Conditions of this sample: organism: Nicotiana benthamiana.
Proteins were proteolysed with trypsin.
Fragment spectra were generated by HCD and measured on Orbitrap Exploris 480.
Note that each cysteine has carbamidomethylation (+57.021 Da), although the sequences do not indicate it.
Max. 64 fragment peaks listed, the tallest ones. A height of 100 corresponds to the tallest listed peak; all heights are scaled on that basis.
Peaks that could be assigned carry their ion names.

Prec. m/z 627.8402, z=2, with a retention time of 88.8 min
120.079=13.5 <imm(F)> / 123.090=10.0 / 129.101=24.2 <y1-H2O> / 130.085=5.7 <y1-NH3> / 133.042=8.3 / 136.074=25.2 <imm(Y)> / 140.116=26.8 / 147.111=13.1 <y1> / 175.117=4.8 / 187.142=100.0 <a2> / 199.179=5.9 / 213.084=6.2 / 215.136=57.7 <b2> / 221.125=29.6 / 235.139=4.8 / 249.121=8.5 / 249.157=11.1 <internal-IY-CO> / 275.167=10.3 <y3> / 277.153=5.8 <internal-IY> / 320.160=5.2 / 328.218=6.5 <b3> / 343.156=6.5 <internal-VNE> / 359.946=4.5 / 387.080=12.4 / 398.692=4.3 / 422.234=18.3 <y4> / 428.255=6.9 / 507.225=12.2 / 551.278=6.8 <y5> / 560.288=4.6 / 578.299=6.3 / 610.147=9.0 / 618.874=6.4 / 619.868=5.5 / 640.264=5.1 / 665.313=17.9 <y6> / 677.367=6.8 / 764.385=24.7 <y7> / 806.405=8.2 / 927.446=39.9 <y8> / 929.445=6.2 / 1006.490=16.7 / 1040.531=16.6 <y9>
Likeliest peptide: TLIYVNEFGAK, very high
Mods: none | Elemental formula: C59H91N13O17 | Mass error: +0.2 ppm | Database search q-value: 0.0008